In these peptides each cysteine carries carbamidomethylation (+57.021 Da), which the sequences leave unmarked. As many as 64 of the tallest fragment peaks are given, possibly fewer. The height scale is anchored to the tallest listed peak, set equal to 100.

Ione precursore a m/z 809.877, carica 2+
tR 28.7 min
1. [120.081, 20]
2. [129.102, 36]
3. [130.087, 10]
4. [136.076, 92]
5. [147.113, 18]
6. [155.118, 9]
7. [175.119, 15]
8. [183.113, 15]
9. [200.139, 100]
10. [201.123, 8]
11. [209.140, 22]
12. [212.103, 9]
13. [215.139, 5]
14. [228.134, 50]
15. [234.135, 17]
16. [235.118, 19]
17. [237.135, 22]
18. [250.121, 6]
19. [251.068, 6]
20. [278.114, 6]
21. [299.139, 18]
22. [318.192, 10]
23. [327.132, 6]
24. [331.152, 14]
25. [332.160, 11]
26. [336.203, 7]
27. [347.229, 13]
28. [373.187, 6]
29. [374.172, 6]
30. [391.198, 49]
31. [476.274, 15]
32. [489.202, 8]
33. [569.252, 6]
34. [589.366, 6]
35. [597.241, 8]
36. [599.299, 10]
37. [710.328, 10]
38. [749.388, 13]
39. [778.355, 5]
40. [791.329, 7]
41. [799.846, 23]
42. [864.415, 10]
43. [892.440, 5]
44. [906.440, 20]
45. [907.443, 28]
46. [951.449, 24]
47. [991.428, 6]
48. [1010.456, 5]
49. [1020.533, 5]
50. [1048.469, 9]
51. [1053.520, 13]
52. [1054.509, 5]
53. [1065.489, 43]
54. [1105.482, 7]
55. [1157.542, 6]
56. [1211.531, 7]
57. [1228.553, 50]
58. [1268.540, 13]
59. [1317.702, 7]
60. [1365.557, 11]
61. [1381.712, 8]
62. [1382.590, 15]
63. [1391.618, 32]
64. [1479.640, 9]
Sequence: NLYYNSDCIESIK
Match confidence: 99%
PTMs: only the fixed ones
Formula: C70H107N17O25S
Calculated mass: 1617.7345 Da
Matched intensity: 60%
Cleavages seen: 9 of 12
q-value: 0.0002
Stretches of unproven order: N1-L2, C8-I9, S11-I12
Peak identities: 129.102 = y1-H2O; 130.087 = y1-NH3; 136.076 = imm(Y); 147.113 = y1; 183.113 = SI-H2O internal; 200.139 = a2; 201.123 = SI internal; 228.134 = b2; 250.121 = YN-CO internal; 278.114 = YN internal; 299.139 = YY-CO internal; 327.132 = YY internal; 347.229 = y3; 373.187 = b3-H2O; 374.172 = b3-NH3; 391.198 = b3; 476.274 = y4; 749.388 = y6; 864.415 = y7; 951.449 = y8; 1048.469 = y9-NH3; 1065.489 = y9; 1211.531 = y10-NH3; 1228.553 = y10; 1391.618 = y11

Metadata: The sample was prepared from Pocillopora acuta. Sample conditions: material: whole larvae (pool of 10); time: planula larva. The digestion used trypsin. Data were collected with HCD fragmentation on Q Exactive HF.